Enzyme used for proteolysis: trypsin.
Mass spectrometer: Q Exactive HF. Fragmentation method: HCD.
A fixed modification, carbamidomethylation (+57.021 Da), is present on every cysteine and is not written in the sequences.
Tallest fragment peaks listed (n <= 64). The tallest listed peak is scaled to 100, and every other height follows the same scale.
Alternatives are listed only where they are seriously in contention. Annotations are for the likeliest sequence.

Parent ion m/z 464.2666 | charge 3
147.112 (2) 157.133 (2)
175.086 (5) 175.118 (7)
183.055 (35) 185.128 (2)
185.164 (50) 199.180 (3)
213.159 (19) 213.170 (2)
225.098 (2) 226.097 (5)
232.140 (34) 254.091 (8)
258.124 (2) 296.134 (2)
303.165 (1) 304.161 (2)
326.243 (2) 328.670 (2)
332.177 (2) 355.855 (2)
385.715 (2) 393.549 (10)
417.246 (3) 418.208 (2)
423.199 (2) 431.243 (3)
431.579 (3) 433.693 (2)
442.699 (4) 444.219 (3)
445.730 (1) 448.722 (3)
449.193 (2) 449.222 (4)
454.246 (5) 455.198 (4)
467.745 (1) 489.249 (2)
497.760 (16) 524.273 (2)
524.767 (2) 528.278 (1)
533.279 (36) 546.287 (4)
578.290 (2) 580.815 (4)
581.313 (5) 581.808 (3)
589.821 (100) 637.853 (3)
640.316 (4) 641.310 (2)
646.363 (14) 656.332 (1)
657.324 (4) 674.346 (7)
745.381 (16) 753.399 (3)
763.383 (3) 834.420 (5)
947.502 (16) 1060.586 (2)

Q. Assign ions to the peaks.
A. int LA-CO at 157.133 | y1 at 175.118 | int LA at 185.128 | a2 at 185.164 | b2 at 213.159 | int SH at 225.098 | y2 at 232.140 | int ASH at 296.134 | b3 at 326.243 | y10(3+) at 355.855 | y7(2+) at 385.715 | y11(3+) at 393.549 | y12(3+) at 431.243 | y12(3+) 13C at 431.579 | y4 at 444.219 | y8-NH3(2+) at 445.730 | y8(2+) at 454.246 | y9-NH3(2+) at 489.249 | y9(2+) at 497.760 | y10-H2O(2+) at 524.273 | y10-NH3(2+) at 524.767 | y10(2+) at 533.279 | y11-H2O(2+) at 580.815 | y11-NH3(2+) at 581.313 | y11(2+) at 589.821 | y12-NH3(2+) at 637.853 | y6-NH3 at 640.316 | y12(2+) at 646.363 | y7-NH3 at 753.399

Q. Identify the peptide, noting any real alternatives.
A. {"VILASHLGRPDGR": 0.99}